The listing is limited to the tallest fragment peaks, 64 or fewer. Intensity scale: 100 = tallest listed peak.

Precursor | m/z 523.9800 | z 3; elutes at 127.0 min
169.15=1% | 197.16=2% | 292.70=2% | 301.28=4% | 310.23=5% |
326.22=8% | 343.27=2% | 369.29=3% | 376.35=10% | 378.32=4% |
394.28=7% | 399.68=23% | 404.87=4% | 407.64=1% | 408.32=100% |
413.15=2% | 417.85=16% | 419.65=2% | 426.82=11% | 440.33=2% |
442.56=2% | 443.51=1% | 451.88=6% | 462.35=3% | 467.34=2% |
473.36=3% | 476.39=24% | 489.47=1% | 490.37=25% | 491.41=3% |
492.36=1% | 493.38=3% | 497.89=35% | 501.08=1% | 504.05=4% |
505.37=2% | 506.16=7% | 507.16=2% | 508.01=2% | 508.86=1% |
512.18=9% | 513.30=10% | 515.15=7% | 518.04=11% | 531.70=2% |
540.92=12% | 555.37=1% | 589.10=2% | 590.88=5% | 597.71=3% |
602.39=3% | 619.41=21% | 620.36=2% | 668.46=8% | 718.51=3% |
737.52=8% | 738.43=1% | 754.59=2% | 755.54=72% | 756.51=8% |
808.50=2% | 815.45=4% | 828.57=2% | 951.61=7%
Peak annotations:
y1 +K[TMT6plex]	376.35
y2 +N	490.37
y3 +E	619.41
y3^2	310.23
y4 +V	718.51
y5 +P	815.45
y5^2	408.32
y6^2 +S	451.88
b2 +[TMT6plex]-LP	440.33
b4 +DL	668.46
b5 +S	755.54
b5^2	378.32
b6^2 +P	426.82
b7 +V	951.61
b7^2	476.39
b8^2 +E	540.92
y2-NH3	473.36
y3-NH3	602.39
b5-H2O	737.52
b5-H2O^2	369.29
b6-H2O^2	417.85
b7-H2O^2	467.34
prec-H2O^3	518.04
y2 13C	491.41
y3 13C	620.36
b5-H2O 13C	738.43
b5 13C	756.51
Rank 1: [TMT6plex]-LPDLSPVENK[TMT6plex]
How sure: near certain
Mods: a TMT 6/10/11-plex tag on the N-terminus and a TMT 6/10/11-plex tag on K10 | Backbone bonds with an ion: 7 of 9 | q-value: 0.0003 | Protein: Protein PRRC2C (PRRC2C, Q9Y520) | Residues: 2101-2110 | Taxon: Homo sapiens | Measured neutral mass: 1568.918 Da | Residues the ladder does not order: L1-P2, D3-L4

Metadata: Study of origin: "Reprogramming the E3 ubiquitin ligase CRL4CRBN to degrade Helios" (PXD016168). Sample source (organism): Homo sapiens. Recorded for this sample: run type: fraction series; strain: Jurkat; material: cells; health: T-cell acute lymphoblastic leukemia cell line; time: 4 hours; tmt channels: vehicle (DMSO) x3, ALV1 1 µM, ALV2 1 µM; fraction: 13. Digestion of the proteins employed trypsin. The peptide ions were fragmented by CID; the mass spectrometer was Orbitrap Fusion Lumos. Fragments were measured at unit resolution, so match them within 0.5 m/z.